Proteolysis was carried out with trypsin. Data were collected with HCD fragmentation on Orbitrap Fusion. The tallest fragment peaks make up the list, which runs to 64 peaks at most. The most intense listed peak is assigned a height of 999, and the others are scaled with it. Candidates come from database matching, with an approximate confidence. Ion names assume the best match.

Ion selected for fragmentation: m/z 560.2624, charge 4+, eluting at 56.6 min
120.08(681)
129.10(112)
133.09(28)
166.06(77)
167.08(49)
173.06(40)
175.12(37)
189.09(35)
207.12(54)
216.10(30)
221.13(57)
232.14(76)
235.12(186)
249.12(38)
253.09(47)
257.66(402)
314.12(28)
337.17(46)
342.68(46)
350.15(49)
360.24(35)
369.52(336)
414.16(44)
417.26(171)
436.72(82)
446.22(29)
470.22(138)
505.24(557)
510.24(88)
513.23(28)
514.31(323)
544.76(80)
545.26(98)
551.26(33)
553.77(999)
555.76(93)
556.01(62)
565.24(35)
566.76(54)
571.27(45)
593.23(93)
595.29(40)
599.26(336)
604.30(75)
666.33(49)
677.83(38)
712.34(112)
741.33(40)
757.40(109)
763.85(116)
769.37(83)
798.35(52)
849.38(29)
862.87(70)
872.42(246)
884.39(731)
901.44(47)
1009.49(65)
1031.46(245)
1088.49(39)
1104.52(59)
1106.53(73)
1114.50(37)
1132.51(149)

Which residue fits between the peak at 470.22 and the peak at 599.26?
The residue mass of glutamate (E) is 129.04, which matches the gap of 129.04.

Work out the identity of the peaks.
175.12  y1 +R
232.14  y2 +G
360.24  y3 +K
417.26  y4 +G
514.31  y5 +P
257.66  y5(2+)
757.40  y7 +NE
872.42  y8 +D
436.72  y8(2+)
1009.49  y9 +H
505.24  y9(2+)
337.17  y9(3+)
1106.53  y10 +P
553.77  y10(2+)
369.52  y10(3+)
604.30  y11(2+) +T
677.83  y12(2+) +F
763.85  y14(2+) +GD
314.12  b3 +[-17.0265]-QMA
470.22  b4 +R
599.26  b5 +E
712.34  b6 +L
769.37  b7 +G
884.39  b8 +D
1031.46  b9 +F
1132.51  b10 +T
566.76  b10(2+)
741.33  b13(2+) +PHD
798.35  b14(2+) +N
862.87  b15(2+) +E
544.76  y10-18(2+)
545.26  y10-17(2+)
595.29  y11-18(2+)
1114.50  b10-18
571.27  a5
1104.52  a10
555.76  precursor-18(4+)
556.01  precursor-17(4+)
173.06  int(GD)
207.12  int(PH-28)
221.13  int(FT-28)
235.12  int(PH)
249.12  int(FT)
253.09  int(HD)
350.15  int(PHD)
593.23  int(PHDNE)
120.08  imm. F

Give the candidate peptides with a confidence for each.
[-17.0265]-QMARELGDFTPHDNEPGKGR
P(correct): 0.99
Competing matches: none close

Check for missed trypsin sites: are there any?
2, located after R4 and K18.

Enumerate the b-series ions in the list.
b3, b4, b5, b6, b7, b8, b9, b10, b13, b14 and b15.